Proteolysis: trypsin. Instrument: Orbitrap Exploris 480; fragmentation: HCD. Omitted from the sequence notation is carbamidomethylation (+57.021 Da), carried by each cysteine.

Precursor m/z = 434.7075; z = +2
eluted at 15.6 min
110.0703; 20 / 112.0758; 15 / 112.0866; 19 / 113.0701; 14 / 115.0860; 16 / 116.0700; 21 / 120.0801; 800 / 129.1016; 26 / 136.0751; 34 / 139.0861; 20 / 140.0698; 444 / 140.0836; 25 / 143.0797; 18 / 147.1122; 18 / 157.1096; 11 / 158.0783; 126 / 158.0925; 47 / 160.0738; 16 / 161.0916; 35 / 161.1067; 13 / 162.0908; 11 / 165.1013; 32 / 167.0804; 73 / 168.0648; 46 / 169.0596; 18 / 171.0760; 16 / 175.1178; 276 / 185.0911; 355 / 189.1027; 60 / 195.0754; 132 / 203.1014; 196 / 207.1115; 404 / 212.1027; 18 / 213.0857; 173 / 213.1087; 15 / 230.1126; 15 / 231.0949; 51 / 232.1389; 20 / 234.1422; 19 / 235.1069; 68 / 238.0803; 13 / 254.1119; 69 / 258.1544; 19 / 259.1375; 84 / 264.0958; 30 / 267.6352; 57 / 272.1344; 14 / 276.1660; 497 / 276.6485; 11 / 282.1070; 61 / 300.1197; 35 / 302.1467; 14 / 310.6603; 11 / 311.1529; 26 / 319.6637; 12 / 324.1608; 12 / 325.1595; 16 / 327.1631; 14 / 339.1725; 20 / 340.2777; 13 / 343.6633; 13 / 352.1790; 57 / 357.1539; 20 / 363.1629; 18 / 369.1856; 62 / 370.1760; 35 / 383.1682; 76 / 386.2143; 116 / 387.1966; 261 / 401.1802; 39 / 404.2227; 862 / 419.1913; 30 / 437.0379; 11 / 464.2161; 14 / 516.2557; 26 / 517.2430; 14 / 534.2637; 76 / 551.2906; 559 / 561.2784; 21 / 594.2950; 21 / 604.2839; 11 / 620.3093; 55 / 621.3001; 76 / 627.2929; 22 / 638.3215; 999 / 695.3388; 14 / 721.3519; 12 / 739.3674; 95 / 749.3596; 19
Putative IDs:
#1 ETSFQTR, 99%
Modifications: none
Calculated monoisotopic mass: 867.4086 Da
Intensity explained: 71%
Bond coverage: 6 of 6
Precursor neutral mass: 867.400 Da
Peak assignments:
638.3215 → y5+
404.2227 → y3+
120.0801 → F immonium
551.2906 → y4+
276.1660 → y2+
207.1115 → internal-SF-CO
175.1178 → y1+
387.1966 → y3-NH3+
203.1014 → a2+
213.0857 → b2-H2O+
386.2143 → y3-H2O+
739.3674 → y6+
259.1375 → y2-NH3+
534.2637 → y4-NH3+
621.3001 → y5-NH3+
235.1069 → internal-SF
267.6352 → y4-NH3++
620.3093 → y5-H2O+
231.0949 → b2+
158.0925 → y1-NH3+
300.1197 → b3-H2O+
311.1529 → y5-NH3++
258.1544 → y2-H2O+
112.0866 → R-NH3 immonium
363.1629 → internal-SFQ
212.1027 → internal-QT-H2O
230.1126 → internal-QT
721.3519 → y6-H2O+
319.6637 → y5++
310.6603 → y5-H2O++